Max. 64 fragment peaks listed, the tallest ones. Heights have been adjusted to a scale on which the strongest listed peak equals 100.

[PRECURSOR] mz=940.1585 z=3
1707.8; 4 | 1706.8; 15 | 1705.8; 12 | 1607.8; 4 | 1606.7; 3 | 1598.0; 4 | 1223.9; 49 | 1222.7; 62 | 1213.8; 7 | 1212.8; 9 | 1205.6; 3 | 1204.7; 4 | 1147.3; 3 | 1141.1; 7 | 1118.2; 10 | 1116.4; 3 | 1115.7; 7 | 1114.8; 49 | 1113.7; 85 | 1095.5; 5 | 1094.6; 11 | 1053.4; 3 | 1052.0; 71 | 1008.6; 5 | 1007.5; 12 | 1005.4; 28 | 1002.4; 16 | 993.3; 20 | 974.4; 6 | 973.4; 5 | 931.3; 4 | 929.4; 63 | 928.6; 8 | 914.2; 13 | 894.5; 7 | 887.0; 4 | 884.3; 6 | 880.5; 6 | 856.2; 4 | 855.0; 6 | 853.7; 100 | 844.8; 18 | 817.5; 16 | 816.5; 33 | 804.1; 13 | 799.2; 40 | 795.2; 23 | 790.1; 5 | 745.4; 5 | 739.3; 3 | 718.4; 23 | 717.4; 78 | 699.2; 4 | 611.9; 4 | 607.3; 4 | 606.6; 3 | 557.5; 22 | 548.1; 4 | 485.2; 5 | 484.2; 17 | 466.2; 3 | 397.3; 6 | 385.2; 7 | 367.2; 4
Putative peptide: [TMT6plex]-M[Oxidation]PDFSALSQPGTEVPSLVPDEK[TMT6plex] (90%)
Modified residues: a TMT 6/10/11-plex tag on the N-terminus, oxidation on M1 and a TMT 6/10/11-plex tag on K22; Calculated monoisotopic mass: 2817.4512 Da; Intensity explained: 72%; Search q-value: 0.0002; From protein: Nascent polypeptide-associated complex subunit alpha (PAPYR_5623, A0ABQ8UHE0); Protein positions: 132-153; Organism: Paratrimastix pyriformis
Peak labels: y8++ (557.5), y4 (717.4), y4 13C (718.4), b12++ (739.3), y13-H2O++ (790.1), b13-H2O++ (795.2), y13++ (799.2), b13++ (804.1), y5 (816.5), y5 13C (817.5), b14++ (853.7), b6 (894.5), y6 (929.4), b17++ (1002.4), b7 (1007.5), b7 13C (1008.6), b18++ (1052.0), b8 (1094.6), b8 13C (1095.5), y8 (1113.7), y8 13C (1114.8), b9-H2O (1204.7), y9 (1212.8), y9 13C (1213.8), b9 (1222.7), b13 (1606.7), b13 13C (1607.8), b14 (1705.8)

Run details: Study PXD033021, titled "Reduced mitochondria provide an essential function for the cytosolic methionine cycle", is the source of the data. Sample from Paratrimastix pyriformis. Recorded for this sample: material: cells; tmt channels: differential centrifugation subcellular fractions (LOPIT). Protease for the digest: trypsin. Note that the data were acquired on Orbitrap Fusion with CID fragmentation. Fragments were measured at unit resolution, so match them within 0.5 m/z.